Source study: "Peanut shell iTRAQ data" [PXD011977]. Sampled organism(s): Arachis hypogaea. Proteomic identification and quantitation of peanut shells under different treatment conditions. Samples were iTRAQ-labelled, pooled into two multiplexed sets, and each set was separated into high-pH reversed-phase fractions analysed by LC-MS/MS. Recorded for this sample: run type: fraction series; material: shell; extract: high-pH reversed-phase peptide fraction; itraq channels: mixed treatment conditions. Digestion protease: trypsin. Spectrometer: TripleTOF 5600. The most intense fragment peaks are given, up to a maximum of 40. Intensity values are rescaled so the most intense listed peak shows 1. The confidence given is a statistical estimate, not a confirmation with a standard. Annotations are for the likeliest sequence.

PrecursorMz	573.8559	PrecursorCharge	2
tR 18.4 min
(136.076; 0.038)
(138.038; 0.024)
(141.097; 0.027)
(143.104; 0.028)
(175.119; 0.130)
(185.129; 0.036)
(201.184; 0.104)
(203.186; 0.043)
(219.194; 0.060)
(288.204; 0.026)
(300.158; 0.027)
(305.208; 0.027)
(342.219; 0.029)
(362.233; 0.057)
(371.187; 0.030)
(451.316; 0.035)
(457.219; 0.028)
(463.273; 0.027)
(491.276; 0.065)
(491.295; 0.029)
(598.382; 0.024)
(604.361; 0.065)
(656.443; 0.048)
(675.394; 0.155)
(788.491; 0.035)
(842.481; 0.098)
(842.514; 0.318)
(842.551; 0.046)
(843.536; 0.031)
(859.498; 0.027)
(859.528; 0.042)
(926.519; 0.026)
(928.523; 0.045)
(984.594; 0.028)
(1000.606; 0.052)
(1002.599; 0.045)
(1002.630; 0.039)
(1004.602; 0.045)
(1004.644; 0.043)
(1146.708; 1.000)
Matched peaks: y(1) = 175.119, y(2) = 288.204, y(6) = 656.443, b(1) = 362.233, b(2) = 491.276, b(3) = 604.361, b(4) = 675.394, b(5) = 788.491, b(6) = 859.528, y(3)-NH3 = 342.219, a(2) = 463.273, prec = 1146.708
Candidate sequences:
1. (itraq8)-GELAIALR, 99%
Modified residues: an iTRAQ 8-plex tag on the N-terminus; Molecular formula: C44[13C]7H91N14[15N]O14; Calculated monoisotopic mass: 1145.7075 Da; Mass error: -8.9 ppm; Protein match: Proteasome subunit beta (Ahy_A03g012940, A0A445DUK2); Position in protein: 86-93; Organism: Arachis hypogaea; Stretches of unproven order: none